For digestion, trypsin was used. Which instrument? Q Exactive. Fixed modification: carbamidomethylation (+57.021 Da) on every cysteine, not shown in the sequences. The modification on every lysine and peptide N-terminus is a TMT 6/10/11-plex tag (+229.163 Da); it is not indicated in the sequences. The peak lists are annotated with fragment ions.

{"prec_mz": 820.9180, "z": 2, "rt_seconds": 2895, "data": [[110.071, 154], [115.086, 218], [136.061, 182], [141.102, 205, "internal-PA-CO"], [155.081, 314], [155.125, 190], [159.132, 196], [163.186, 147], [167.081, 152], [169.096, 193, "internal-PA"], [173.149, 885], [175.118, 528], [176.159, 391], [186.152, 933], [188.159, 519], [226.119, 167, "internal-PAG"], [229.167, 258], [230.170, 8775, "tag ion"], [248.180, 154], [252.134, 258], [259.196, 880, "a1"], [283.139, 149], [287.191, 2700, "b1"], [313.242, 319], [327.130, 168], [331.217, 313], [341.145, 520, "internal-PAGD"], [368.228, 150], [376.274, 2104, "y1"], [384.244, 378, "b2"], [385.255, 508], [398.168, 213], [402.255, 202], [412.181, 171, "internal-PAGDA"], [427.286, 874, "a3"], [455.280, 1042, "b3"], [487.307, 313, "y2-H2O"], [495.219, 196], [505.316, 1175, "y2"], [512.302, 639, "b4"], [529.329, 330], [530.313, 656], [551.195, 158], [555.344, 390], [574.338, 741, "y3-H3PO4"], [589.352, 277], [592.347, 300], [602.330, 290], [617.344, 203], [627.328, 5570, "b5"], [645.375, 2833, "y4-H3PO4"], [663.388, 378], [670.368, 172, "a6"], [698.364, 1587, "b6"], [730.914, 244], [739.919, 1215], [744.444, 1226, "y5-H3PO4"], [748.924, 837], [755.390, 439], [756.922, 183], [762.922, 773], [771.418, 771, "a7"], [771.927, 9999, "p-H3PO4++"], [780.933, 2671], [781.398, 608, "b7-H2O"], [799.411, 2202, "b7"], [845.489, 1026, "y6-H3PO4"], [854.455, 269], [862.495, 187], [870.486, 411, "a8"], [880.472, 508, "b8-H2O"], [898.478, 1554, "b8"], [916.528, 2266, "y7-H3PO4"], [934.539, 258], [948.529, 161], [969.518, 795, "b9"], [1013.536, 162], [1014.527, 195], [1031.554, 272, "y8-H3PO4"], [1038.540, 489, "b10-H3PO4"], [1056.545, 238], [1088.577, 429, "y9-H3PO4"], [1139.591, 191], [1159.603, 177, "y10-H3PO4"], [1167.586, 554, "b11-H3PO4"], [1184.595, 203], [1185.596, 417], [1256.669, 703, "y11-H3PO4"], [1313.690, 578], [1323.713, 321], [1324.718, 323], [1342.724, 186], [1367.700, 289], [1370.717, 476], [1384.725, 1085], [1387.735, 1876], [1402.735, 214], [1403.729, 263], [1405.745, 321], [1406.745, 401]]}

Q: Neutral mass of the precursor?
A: 1639.821 Da, which is the difference m/z − 1.00728 multiplied by 2.

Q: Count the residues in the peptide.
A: Peptide length = 12 residues.

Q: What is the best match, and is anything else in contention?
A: GPAGDATVAS(ph)EK - almost certain, 99%

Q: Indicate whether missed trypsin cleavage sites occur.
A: Missed sites: 0.

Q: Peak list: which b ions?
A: b1, b2, b3, b4, b5, b6, b7, b8 and b9.

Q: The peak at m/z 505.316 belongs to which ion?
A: m/z 505.316 is y2: the last 2 residues (EK), charge 1+.

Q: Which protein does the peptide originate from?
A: Neutral amino acid transporter B(0) (SLC1A5, Q15758), residues 526 to 537.